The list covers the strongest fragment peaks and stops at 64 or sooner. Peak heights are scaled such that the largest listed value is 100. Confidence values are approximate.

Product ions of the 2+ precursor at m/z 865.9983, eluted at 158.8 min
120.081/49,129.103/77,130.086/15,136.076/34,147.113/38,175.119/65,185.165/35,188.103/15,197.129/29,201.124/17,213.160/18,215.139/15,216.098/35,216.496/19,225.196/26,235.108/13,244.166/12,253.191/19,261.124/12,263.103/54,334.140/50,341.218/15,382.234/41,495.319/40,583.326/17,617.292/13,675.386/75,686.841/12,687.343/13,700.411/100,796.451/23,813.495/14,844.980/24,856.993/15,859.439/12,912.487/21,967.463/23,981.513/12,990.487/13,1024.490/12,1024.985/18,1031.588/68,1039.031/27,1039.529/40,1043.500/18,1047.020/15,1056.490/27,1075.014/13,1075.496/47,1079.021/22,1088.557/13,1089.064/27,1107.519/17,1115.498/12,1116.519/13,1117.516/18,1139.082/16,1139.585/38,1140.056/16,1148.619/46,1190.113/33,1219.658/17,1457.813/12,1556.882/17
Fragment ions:
175.12  y1 +R
700.41  y6
912.49  y8 +PD
583.33  y10++ +PR
675.39  y12++ +LA
796.45  y14++ +LE
253.19  b2 +[+26.0157]-LL
382.23  b3 +E
495.32  b4 +L
1031.59  b9
1457.81  b13
1556.88  b14 +V
1148.62  y10-NH3
1219.66  y11-NH3
225.20  a2
856.99  prec-H2O++
ID: [+26.0157]-LLELAPRPDVAQQVR - 80%
Precursor neutral mass: 1729.982 Da

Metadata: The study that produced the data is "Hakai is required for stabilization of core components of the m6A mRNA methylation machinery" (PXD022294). The sample was taken from Drosophila melanogaster. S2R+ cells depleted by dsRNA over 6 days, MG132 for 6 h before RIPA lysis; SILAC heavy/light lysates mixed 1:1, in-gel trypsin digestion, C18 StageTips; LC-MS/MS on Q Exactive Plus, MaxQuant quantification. Experimental condition: strain: S2R+; material: cells; genotype: control knockdown (lacZ dsRNA). Protease: trypsin. MS/MS on Q Exactive Plus, fragmentation by HCD.